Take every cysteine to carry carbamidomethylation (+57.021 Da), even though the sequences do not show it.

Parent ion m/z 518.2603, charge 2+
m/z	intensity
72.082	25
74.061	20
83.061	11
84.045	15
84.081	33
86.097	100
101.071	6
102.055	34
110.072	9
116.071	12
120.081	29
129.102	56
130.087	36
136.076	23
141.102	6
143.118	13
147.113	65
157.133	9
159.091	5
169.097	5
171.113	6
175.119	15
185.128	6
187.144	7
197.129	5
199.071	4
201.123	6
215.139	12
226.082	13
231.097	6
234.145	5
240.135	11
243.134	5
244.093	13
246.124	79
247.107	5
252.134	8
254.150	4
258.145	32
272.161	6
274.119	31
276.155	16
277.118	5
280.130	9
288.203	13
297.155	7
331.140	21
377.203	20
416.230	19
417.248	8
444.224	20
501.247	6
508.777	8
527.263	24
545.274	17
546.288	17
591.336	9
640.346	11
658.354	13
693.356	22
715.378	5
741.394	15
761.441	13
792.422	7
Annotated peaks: [(86.097, "imm. L/I"), (102.055, "a1"), (120.081, "imm. F"), (72.082, "imm. V"), (693.356, "y5"), (546.288, "y4"), (175.119, "y1"), (84.045, "imm. E-H2O"), (288.203, "y2"), (244.093, "b2"), (226.082, "b2-H2O"), (417.248, "y3"), (792.422, "y6")]
Proposed sequence: ENVFEELR (high, 99%)
Mods: none | Calculated mass: 1034.5033 Da | Mass error: +2.7 ppm | Share of listed intensity explained: 28% | Order not fixed by the main ion series: E1-N2

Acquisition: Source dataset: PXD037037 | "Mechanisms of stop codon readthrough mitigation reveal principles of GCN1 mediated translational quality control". Species listed for the study: Caenorhabditis elegans and Homo sapiens. Peptides were produced with trypsin as the protease. The instrument in this experiment was Q Exactive HF; ions were fragmented by HCD.